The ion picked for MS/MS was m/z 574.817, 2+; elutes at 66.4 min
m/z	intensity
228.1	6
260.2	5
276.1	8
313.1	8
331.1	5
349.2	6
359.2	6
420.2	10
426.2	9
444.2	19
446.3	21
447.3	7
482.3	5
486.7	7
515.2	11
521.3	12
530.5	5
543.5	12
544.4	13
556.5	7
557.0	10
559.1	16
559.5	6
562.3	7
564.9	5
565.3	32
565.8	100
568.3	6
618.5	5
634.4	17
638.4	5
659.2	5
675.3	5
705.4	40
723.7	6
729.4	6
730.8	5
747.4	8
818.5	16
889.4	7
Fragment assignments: 349.2 [y3+]; 420.2 [y4+]; 521.3 [y5+]; 634.4 [y6+]; 705.4 [y7+]; 818.5 [y8+]; 444.2 [b5+]; 515.2 [b6+]; 729.4 [b8+]; 313.1 [b4-H2O+]; 426.2 [b5-H2O+]; 565.8 [precursor-H2O++]
Top hit: TGTAIALTAAMK
Estimated confidence: 0.99
Runners-up: n/a
Molecular formula: C49H89N13O16S; Calculated mass: 1147.6271 Da; Bonds covered: 6 of 11; Neutral mass: 1147.619 Da; Residues whose order the peaks leave open: T1-A4, A10-K12

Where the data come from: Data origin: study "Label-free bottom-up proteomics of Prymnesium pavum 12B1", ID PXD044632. organism=Prymnesium parvum. The sample: strain: 12B1; material: lyophilized cell pellet; extract: tryptic peptides (urea/SDS lysate). Digestion was done with trypsin. Measured on Orbitrap Fusion (CID). The fragment scans are low resolution (about ±0.5 m/z).